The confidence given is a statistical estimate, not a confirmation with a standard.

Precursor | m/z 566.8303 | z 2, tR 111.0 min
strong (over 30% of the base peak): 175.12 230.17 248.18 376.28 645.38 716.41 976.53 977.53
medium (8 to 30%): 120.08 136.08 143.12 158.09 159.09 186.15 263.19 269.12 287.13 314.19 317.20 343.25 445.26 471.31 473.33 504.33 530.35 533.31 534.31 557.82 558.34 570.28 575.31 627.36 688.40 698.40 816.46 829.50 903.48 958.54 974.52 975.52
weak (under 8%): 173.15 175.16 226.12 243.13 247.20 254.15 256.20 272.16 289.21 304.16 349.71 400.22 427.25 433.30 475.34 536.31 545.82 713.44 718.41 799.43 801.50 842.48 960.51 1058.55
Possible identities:
- [TMT6plex]-SQLSALER [near certain]
Monoisotopic mass: 1131.6451 Da | Bond coverage: 7 of 7 | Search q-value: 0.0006 | From protein: Angiopoietin-related protein 4 (ANGPTL4, Q9BY76) | Protein positions: 64-71 | Protein's organism: Homo sapiens | Order not fixed by the main ion series: none
Explained peaks:
158.09,y1-NH3
175.12,y1
230.17,cleaved tag
243.13,LE internal
254.15,LSA-H2O internal
272.16,LSA internal
287.13,y2-NH3
289.21,a1
304.16,y2
317.20,b1
400.22,y3-NH3
427.25,b2-H2O
445.26,b2
530.35,a3
557.82,precursor-H2O++
558.34,b3
575.31,y5
627.36,b4-H2O
645.38,b4
688.40,y6
698.40,b5-H2O
716.41,b5
799.43,y7-NH3
801.50,a6
816.46,y7
829.50,b6
958.54,b7

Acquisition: Sample: Homo sapiens. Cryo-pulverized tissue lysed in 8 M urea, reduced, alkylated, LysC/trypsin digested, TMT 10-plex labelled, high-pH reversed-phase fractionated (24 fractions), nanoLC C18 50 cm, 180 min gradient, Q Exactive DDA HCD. Experimental condition: material: lung tissue; clinical group: never-smoker lung adenocarcinoma without EGFR or ALK alteration; extract: tryptic peptides, high-pH reversed-phase fraction, global proteome; fraction: 9. The protease here was trypsin. Instrument: Q Exactive (fragmentation by HCD).